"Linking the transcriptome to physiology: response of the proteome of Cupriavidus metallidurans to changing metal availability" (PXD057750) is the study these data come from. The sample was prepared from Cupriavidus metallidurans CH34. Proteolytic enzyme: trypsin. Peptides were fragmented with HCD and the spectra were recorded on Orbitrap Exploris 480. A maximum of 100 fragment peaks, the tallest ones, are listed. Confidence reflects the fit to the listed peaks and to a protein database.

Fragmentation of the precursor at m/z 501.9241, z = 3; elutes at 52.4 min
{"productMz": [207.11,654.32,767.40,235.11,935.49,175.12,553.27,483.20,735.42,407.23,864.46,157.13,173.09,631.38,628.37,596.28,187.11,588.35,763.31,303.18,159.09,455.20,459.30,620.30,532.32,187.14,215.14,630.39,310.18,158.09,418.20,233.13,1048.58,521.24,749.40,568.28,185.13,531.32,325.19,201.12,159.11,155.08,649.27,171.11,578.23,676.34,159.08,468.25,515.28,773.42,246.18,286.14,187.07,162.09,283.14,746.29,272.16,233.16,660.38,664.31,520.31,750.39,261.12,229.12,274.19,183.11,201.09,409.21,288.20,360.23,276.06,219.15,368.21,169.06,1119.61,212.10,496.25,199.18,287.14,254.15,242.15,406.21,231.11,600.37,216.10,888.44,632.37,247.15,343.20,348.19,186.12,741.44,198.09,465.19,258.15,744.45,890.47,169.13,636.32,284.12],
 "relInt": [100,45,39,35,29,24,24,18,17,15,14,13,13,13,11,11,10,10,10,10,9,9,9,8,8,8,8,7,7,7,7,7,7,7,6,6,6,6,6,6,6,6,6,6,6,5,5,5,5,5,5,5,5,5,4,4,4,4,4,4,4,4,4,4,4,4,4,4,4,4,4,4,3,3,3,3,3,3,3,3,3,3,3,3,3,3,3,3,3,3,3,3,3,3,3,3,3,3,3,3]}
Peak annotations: y1 = 175.12, b6 = 628.37, y7 = 763.31, y3 = 303.18, y1-NH3 = 158.09, y4 = 418.20, b3-H2O = 325.19, y6 = 649.27, y5 = 578.23, b5 = 515.28, y7-NH3 = 746.29, parent-NH3+++ = 496.25, a6 = 600.37, b3 = 343.20, b7 = 741.44, b5++ = 258.15
Best candidate: KDVTALINAC[Carbamidomethyl]DAGR
How sure: 90%
PTMs: carbamidomethylation on C10
Calculated mass: 1502.7511 Da
From protein: DNA topoisomerase (topB, Q1LHD5)
Protein's organism: Cupriavidus metallidurans
Order taken from the database: K1-V3, T4-A5, A12-G13